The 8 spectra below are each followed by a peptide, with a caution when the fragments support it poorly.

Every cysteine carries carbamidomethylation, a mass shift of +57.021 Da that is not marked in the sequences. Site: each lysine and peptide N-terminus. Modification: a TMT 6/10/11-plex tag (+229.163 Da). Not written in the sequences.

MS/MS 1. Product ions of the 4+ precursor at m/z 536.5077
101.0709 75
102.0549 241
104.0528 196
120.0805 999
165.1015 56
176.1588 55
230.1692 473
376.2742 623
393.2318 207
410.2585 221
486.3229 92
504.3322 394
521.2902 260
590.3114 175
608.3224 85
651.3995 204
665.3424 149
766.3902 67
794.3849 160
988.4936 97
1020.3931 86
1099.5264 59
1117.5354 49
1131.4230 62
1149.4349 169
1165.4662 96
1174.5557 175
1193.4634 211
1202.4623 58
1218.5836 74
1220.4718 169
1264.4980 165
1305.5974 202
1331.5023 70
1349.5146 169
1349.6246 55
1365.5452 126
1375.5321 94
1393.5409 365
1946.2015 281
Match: YQSGEMTEAEVFQK, carrying a calcium ion in place of two protons (+37.947 Da) at an undetermined site
ID confidence: 90%
Runners-up: -
Interpreted peaks:
101.0709 75 immonium Q
102.0549 241 immonium E
104.0528 196 immonium M
120.0805 999 immonium F
165.1015 56 ?
176.1588 55 ?
230.1692 473 tag ion
376.2742 623 y1
393.2318 207 b1
410.2585 221 ?
486.3229 92 y2-H2O
504.3322 394 y2
521.2902 260 b2
590.3114 175 b3-H2O
608.3224 85 b3
651.3995 204 y3
665.3424 149 b4
766.3902 67 a5
794.3849 160 b5
988.4936 97 ?
1020.3931 86 ?
1099.5264 59 y7-H2O
1117.5354 49 y7
1131.4230 62 ?
1149.4349 169 ?
1165.4662 96 a8
1174.5557 175 ?
1193.4634 211 b8
1202.4623 58 ?
1218.5836 74 y8
1220.4718 169 ?
1264.4980 165 b9
1305.5974 202 ?
1331.5023 70 ?
1349.5146 169 ?
1349.6246 55 y9
1365.5452 126 a10
1375.5321 94 b10-H2O
1393.5409 365 b10
1946.2015 281 ?

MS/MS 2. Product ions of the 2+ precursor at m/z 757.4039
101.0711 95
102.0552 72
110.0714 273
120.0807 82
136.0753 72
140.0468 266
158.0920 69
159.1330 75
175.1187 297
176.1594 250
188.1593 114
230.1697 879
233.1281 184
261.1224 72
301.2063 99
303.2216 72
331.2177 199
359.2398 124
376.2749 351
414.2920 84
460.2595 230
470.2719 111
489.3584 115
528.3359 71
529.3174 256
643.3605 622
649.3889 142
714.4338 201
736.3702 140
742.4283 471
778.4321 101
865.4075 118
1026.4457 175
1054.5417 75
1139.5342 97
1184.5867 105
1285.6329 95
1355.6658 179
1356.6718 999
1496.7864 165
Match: TQ(+0.98)FEECLK
ID confidence: 99%
Runners-up: -
Molecular formula: C61[13C]8H110N12[15N]2O21S; Bond coverage: 6 of 7
Interpreted peaks:
101.0711 95 ?
102.0552 72 immonium E
110.0714 273 ?
120.0807 82 immonium F
136.0753 72 ?
140.0468 266 ?
158.0920 69 ?
159.1330 75 ?
175.1187 297 ?
176.1594 250 ?
188.1593 114 ?
230.1697 879 tag ion
233.1281 184 ?
261.1224 72 ?
301.2063 99 ?
303.2216 72 a1
331.2177 199 b1
359.2398 124 ?
376.2749 351 y1
414.2920 84 ?
460.2595 230 b2
470.2719 111 ?
489.3584 115 y2
528.3359 71 ?
529.3174 256 ?
643.3605 622 ?
649.3889 142 y3
714.4338 201 ?
736.3702 140 b4
742.4283 471 ?
778.4321 101 y4
865.4075 118 b5
1026.4457 175 ?
1054.5417 75 y6
1139.5342 97 ?
1184.5867 105 ?
1285.6329 95 ?
1355.6658 179 ?
1356.6718 999 ?
1496.7864 165 ?

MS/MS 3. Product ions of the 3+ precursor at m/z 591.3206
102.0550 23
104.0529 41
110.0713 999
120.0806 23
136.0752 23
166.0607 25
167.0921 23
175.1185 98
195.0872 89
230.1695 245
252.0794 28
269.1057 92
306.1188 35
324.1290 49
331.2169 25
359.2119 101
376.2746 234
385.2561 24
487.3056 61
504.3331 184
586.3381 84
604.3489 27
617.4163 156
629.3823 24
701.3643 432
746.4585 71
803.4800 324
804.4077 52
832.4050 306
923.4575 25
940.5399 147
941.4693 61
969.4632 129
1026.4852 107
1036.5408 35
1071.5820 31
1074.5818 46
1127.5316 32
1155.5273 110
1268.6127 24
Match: EINN(+0.98)MHGELQK
ID confidence: 98%
Runners-up: -
Molecular formula: C70[13C]8H128N18[15N]2O24S; Bond coverage: 9 of 10
Interpreted peaks:
102.0550 23 immonium E
104.0529 41 immonium M
110.0713 999 immonium H
120.0806 23 ?
136.0752 23 ?
166.0607 25 ?
167.0921 23 internal HG-CO
175.1185 98 ?
195.0872 89 internal HG
230.1695 245 tag ion
252.0794 28 ?
269.1057 92 internal MH
306.1188 35 internal HGE-H2O
324.1290 49 internal HGE
331.2169 25 a1
359.2119 101 b1
376.2746 234 y1
385.2561 24 ?
487.3056 61 y2-NH3
504.3331 184 y2
586.3381 84 b3
604.3489 27 ?
617.4163 156 y3
629.3823 24 ?
701.3643 432 b4
746.4585 71 y4
803.4800 324 y5
804.4077 52 a5
832.4050 306 b5
923.4575 25 ?
940.5399 147 y6
941.4693 61 a6
969.4632 129 b6
1026.4852 107 b7
1036.5408 35 ?
1071.5820 31 y7
1074.5818 46 ?
1127.5316 32 a8
1155.5273 110 b8
1268.6127 24 b9

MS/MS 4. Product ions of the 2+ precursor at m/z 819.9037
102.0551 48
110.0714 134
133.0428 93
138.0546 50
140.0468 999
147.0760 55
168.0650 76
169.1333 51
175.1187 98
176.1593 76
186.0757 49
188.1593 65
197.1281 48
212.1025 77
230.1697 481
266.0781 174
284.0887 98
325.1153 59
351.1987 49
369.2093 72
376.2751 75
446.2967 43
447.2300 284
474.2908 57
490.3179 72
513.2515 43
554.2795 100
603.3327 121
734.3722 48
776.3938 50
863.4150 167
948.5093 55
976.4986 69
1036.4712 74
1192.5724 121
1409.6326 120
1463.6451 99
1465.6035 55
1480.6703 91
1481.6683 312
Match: PFEMEITDNTGR
ID confidence: 99%
Runners-up: -
Molecular formula: C67[13C]4H112N17[15N]O24S; Bond coverage: 7 of 11
Interpreted peaks:
102.0551 48 immonium E
110.0714 134 ?
133.0428 93 ?
138.0546 50 ?
140.0468 999 ?
147.0760 55 ?
168.0650 76 ?
169.1333 51 ?
175.1187 98 y1
176.1593 76 ?
186.0757 49 ?
188.1593 65 ?
197.1281 48 ?
212.1025 77 ?
230.1697 481 tag ion
266.0781 174 ?
284.0887 98 ?
325.1153 59 ?
351.1987 49 ?
369.2093 72 ?
376.2751 75 ?
446.2967 43 a2
447.2300 284 y4
474.2908 57 b2
490.3179 72 ?
513.2515 43 ?
554.2795 100 ?
603.3327 121 b3
734.3722 48 b4
776.3938 50 y7
863.4150 167 b5
948.5093 55 a6
976.4986 69 b6
1036.4712 74 y9
1192.5724 121 b8
1409.6326 120 ?
1463.6451 99 ?
1465.6035 55 ?
1480.6703 91 ?
1481.6683 312 ?

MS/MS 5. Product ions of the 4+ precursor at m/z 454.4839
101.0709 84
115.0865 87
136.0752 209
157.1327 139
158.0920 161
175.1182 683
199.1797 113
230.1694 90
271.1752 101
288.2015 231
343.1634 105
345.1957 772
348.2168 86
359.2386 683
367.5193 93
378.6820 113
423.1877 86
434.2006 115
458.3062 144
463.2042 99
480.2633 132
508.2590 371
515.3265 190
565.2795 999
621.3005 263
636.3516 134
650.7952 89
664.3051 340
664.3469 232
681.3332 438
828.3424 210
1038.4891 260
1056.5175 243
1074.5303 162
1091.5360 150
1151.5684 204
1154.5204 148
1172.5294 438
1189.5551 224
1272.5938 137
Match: DYGVLLEDQGVALR + a calcium ion in place of two protons (+37.947 Da) (site open)
ID confidence: 90%
Runners-up: -
Interpreted peaks:
101.0709 84 immonium Q
115.0865 87 ?
136.0752 209 immonium Y
157.1327 139 ?
158.0920 161 y1-NH3
175.1182 683 y1
199.1797 113 ?
230.1694 90 tag ion
271.1752 101 y2-NH3
288.2015 231 y2
343.1634 105 ?
345.1957 772 b1
348.2168 86 ?
359.2386 683 y3
367.5193 93 ?
378.6820 113 ?
423.1877 86 ?
434.2006 115 ?
458.3062 144 y4
463.2042 99 y8 2+
480.2633 132 a2
508.2590 371 b2
515.3265 190 y5
565.2795 999 b3
621.3005 263 ?
636.3516 134 a4
650.7952 89 ?
664.3051 340 ?
664.3469 232 b4
681.3332 438 ?
828.3424 210 ?
1038.4891 260 y9
1056.5175 243 ?
1074.5303 162 ?
1091.5360 150 ?
1151.5684 204 y10
1154.5204 148 b8-H2O
1172.5294 438 b8
1189.5551 224 ?
1272.5938 137 ?

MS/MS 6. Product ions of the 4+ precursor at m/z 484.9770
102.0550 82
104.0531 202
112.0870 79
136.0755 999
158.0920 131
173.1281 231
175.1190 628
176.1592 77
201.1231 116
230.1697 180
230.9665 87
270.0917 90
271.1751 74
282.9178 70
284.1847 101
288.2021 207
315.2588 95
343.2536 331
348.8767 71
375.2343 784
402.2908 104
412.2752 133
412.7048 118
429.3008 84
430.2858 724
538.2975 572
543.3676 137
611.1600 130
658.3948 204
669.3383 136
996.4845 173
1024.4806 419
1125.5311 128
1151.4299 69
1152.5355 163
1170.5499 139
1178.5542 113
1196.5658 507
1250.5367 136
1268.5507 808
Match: LSLDQAEEDMYSLR, carrying a calcium ion in place of two protons (+37.947 Da) at an undetermined site
ID confidence: 90%
Runners-up: -
Interpreted peaks:
102.0550 82 immonium E
104.0531 202 immonium M
112.0870 79 immonium R-NH3
136.0755 999 immonium Y
158.0920 131 y1-NH3
173.1281 231 internal SL-CO
175.1190 628 y1
176.1592 77 ?
201.1231 116 internal SL
230.1697 180 tag ion
230.9665 87 ?
270.0917 90 ?
271.1751 74 y2-NH3
282.9178 70 ?
284.1847 101 ?
288.2021 207 y2
315.2588 95 a1
343.2536 331 b1
348.8767 71 ?
375.2343 784 y3
402.2908 104 a2
412.2752 133 b2-H2O
412.7048 118 ?
429.3008 84 ?
430.2858 724 b2
538.2975 572 y4
543.3676 137 b3
611.1600 130 ?
658.3948 204 b4
669.3383 136 y5
996.4845 173 ?
1024.4806 419 ?
1125.5311 128 ?
1151.4299 69 y9
1152.5355 163 ?
1170.5499 139 ?
1178.5542 113 ?
1196.5658 507 ?
1250.5367 136 b9-H2O
1268.5507 808 b9

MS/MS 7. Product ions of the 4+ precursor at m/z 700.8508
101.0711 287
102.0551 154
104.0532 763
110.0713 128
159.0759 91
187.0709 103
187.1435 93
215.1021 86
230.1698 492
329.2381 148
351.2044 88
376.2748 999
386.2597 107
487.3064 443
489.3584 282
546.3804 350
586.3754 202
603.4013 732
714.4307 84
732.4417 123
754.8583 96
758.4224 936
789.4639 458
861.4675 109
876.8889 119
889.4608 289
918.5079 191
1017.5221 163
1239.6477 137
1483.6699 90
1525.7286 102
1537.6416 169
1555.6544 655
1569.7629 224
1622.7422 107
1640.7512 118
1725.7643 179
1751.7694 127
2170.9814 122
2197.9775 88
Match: VGTVDGMQVDNGDITIEGEGGLK, carrying a calcium ion in place of two protons (+37.947 Da) at an undetermined site
ID confidence: 90%
Runners-up: -
Interpreted peaks:
101.0711 287 immonium Q
102.0551 154 immonium E
104.0532 763 immonium M
110.0713 128 ?
159.0759 91 internal GT
187.0709 103 internal EG
187.1435 93 ?
215.1021 86 internal VD
230.1698 492 tag ion
329.2381 148 b1
351.2044 88 ?
376.2748 999 y1
386.2597 107 b2
487.3064 443 b3
489.3584 282 y2
546.3804 350 y3
586.3754 202 b4
603.4013 732 y4
714.4307 84 y5-H2O
732.4417 123 y5
754.8583 96 ?
758.4224 936 b6
789.4639 458 y6
861.4675 109 a7
876.8889 119 ?
889.4608 289 b7
918.5079 191 y7
1017.5221 163 b8
1239.6477 137 ?
1483.6699 90 ?
1525.7286 102 ?
1537.6416 169 b13-H2O
1555.6544 655 b13
1569.7629 224 y13
1622.7422 107 ?
1640.7512 118 ?
1725.7643 179 ?
1751.7694 127 b15-H2O
2170.9814 122 ?
2197.9775 88 b19

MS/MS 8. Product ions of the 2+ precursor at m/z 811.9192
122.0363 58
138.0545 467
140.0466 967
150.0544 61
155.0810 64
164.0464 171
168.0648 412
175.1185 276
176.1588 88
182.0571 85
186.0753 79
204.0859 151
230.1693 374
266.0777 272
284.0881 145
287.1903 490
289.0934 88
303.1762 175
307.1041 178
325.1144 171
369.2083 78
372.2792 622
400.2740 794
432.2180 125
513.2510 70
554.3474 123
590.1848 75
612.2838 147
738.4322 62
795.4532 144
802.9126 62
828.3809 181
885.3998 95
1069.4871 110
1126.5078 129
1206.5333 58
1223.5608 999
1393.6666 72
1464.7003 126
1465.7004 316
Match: GLPGPSGPP(+15.99)GEEGAR
ID confidence: 65%
Runners-up: -
Interpreted peaks:
122.0363 58 ?
138.0545 467 ?
140.0466 967 ?
150.0544 61 ?
155.0810 64 internal PG
164.0464 171 ?
168.0648 412 ?
175.1185 276 y1
176.1588 88 ?
182.0571 85 ?
186.0753 79 ?
204.0859 151 ?
230.1693 374 tag ion
266.0777 272 ?
284.0881 145 ?
287.1903 490 b1
289.0934 88 ?
303.1762 175 y3
307.1041 178 ?
325.1144 171 ?
369.2083 78 ?
372.2792 622 a2
400.2740 794 b2
432.2180 125 y4
513.2510 70 ?
554.3474 123 b4
590.1848 75 ?
612.2838 147 y13 2+
738.4322 62 b6
795.4532 144 b7
802.9126 62 precursor-H2O 2+
828.3809 181 y8
885.3998 95 y9
1069.4871 110 y11
1126.5078 129 y12
1206.5333 58 y13-NH3
1223.5608 999 y13
1393.6666 72 ?
1464.7003 126 ?
1465.7004 316 ?

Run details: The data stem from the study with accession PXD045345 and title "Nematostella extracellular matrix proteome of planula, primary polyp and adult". The sample under study is from Nematostella vectensis. The peptides result from digestion with trypsin. MS instrument: Q Exactive.